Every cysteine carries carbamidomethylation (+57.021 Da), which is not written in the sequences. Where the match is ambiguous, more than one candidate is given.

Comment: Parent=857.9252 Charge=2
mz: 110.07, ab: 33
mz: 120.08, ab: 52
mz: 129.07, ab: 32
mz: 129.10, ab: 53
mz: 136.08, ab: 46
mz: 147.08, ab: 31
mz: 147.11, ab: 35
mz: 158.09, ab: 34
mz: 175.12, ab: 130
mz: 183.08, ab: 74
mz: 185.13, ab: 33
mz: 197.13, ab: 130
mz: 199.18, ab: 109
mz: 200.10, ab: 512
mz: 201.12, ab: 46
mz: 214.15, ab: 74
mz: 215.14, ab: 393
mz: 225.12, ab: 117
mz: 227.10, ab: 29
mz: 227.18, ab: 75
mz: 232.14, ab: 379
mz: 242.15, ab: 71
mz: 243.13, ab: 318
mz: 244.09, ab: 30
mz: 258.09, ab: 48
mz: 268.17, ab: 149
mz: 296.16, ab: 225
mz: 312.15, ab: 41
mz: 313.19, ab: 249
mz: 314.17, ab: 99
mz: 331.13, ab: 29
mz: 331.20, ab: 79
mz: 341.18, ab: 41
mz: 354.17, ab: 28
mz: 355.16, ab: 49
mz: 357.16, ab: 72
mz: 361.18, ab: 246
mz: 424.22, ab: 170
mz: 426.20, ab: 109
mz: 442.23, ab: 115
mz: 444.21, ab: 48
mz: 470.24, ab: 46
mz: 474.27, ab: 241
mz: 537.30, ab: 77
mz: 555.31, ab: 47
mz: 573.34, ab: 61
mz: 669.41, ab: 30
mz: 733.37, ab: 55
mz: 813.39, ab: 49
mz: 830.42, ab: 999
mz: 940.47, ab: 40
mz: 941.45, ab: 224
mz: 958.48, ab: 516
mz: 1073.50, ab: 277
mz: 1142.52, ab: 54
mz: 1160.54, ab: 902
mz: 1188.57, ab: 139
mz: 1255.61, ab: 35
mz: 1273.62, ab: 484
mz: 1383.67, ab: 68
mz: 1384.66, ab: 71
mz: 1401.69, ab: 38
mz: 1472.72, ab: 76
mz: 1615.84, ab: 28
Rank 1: ELAQLSDQPCVIEGR [secure]
Modifications: only the fixed ones; Chemical formula: C71H119N21O26S; Calculated monoisotopic mass: 1713.8356 Da; Intensity explained: 84%; Bond coverage: 13 of 14; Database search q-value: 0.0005; Neutral mass: 1713.836 Da
Assigned peaks: y1+ 175.12, y2+ 232.14, y3+ 361.18, y4+ 474.27, y5+ 573.34, y6+ 733.37, y7+ 830.42, y8+ 958.48, y9+ 1073.50, y10+ 1160.54, y11+ 1273.62, y12+ 1401.69, y13+ 1472.72, b2+ 243.13, b3+ 314.17, b4+ 442.23, b5+ 555.31, b10+ 1142.52, y1-NH3+ 158.09, y7-NH3+ 813.39, y8-H2O+ 940.47, y8-NH3+ 941.45, y11-H2O+ 1255.61, y12-H2O+ 1383.67, y12-NH3+ 1384.66, b2-H2O+ 225.12, b3-H2O+ 296.16, b4-H2O+ 424.22, b5-H2O+ 537.30, a2+ 215.14, internal LA 185.13, internal AQ 200.10, internal LS 201.12, internal QL-CO 214.15, internal QL 242.15, internal DQ 244.09, internal LAQ 313.19, internal SDQ 331.13, internal PCV 357.16, internal QLSD 444.21, internal PCVI 470.24

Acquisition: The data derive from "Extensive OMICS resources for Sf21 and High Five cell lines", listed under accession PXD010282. Species in the dataset: Spodoptera frugiperda and Trichoplusia ni. The sample: strain: Sf21; material: cells; extract: tryptic peptides, high pH reversed-phase prefractionated; method: MaxQuant Andromeda peak list, HCD FTMS. Peptides were generated by digestion with trypsin. The software merged each recognised isotope cluster into one peak at charge 1.